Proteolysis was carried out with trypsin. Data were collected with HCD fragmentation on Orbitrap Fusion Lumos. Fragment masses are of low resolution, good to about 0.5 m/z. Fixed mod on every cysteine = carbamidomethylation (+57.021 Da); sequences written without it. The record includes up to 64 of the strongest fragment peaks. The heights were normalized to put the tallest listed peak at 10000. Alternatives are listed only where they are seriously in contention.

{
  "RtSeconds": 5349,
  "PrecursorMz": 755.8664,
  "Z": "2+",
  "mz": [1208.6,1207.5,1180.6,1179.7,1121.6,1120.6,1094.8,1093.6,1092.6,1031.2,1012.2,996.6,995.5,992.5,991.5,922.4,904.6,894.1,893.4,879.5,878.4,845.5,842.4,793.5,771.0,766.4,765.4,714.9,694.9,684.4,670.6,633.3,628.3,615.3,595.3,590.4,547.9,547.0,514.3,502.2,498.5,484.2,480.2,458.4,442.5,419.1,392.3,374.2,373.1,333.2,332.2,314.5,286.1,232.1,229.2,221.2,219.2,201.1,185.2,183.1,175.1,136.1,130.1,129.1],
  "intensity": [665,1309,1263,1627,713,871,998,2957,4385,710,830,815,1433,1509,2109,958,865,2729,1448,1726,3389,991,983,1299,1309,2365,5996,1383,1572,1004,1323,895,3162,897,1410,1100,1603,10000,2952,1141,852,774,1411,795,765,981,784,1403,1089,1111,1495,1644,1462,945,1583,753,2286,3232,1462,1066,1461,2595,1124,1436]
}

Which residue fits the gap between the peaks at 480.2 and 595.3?
Difference 115.1, in line with aspartate (D) (residue mass 115.0).

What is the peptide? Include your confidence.
DSTSELLGLDFGEK (0.99)

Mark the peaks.
ion	m/z
y7+	765.4
y8+	878.4
y7+ isotope	766.4
y9+	991.5
y8+ isotope	879.5
y9+ isotope	992.5
b2-H2O+	185.2
b3-H2O+	286.1
a2+	175.1
y1-H2O+	129.1
y4+	480.2
y5+	595.3
y11+	1207.5
b5-H2O+	502.2
b4-H2O+	373.1
b6-H2O+	615.3
b6+	633.3
y10+	1120.6
y10+ isotope	1121.6
b10+	1031.2
y11+ isotope	1208.6

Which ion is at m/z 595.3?
The peak at m/z 595.3 belongs to y5+, i.e. the last 5 residues (DFGEK), charge 1+.

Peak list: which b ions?
b6 and b10.